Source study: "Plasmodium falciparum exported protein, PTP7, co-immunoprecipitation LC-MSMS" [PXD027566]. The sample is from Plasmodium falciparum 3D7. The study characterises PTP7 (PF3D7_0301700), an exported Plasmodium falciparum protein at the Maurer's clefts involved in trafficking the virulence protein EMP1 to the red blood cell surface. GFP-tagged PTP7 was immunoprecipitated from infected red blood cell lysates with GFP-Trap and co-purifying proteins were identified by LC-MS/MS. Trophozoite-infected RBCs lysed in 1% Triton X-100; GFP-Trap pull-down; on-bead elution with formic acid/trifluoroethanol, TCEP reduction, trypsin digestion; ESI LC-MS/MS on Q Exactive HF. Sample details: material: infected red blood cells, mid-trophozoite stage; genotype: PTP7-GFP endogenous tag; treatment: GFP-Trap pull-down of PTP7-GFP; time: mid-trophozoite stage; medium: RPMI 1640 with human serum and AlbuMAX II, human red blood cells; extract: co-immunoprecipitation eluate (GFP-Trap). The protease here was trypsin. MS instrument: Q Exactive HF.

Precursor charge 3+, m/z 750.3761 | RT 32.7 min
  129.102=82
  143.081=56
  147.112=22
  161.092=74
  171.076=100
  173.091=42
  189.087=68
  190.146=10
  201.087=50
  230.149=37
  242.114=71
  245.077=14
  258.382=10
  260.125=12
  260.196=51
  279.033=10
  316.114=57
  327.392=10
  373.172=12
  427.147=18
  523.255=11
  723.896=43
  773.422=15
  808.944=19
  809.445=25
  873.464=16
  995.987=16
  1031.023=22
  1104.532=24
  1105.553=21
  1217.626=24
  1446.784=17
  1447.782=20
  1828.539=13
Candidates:
* STAEDEAVTKIEQNTKDEIK [99%]
Calculated monoisotopic mass: 2248.1071 Da; Mass error: -0.3 ppm; Explained intensity: 84%; Protein match: V-type proton ATPase subunit G, putative (PF3D7_1323200, Q8IE84); Protein's organism: Plasmodium falciparum; Neutral mass: 2248.106 Da; Residues the ladder does not order: S1-T2, E4-D5, T9-K10, E12-E18
Peak identities:
129.102  y1-H2O
147.112  y1
161.092  a2
171.076  b2-H2O
173.091  TA internal
189.087  b2
201.087  AE internal
230.149  TK internal
242.114  b3-H2O
245.077  ED internal
260.125  b3
260.196  y2
316.114  AED internal
373.172  KDE internal
723.896  y12^2+
773.422  y13^2+
808.944  y14^2+
809.445  y14^2+ M+1
873.464  y15^2+
1031.023  y18^2+
1104.532  y9
1217.626  y10
1446.784  y12
1447.782  y12 M+1